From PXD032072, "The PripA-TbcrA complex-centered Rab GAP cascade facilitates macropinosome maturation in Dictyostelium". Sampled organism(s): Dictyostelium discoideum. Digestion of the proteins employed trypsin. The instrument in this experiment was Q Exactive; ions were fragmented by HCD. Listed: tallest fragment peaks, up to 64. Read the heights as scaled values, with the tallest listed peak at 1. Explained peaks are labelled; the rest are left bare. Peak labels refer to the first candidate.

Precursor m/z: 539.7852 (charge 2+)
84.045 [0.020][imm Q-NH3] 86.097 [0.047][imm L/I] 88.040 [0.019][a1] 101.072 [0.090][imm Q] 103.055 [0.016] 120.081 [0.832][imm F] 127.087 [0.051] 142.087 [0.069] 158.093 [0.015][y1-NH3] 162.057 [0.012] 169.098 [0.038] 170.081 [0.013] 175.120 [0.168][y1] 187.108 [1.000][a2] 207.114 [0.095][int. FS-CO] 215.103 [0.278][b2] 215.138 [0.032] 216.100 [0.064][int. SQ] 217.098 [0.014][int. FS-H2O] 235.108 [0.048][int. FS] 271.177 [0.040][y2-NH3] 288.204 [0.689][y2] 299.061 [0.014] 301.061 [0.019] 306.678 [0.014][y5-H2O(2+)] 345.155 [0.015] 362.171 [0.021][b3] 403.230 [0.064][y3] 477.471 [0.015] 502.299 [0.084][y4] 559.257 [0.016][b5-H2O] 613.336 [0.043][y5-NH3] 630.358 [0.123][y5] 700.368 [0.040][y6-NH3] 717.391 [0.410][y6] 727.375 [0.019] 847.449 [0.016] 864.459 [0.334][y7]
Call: DVFSQVDIR - very high
Calculated mass: 1077.5455 Da; Precursor error: +9.6 ppm; Matched intensity: 93%; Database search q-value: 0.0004; From protein: Small ribosomal subunit protein uS9 (rps16, Q54Q51); Residues: 62-70; Taxon: Dictyostelium discoideum; Residues the ladder does not order: D1-V2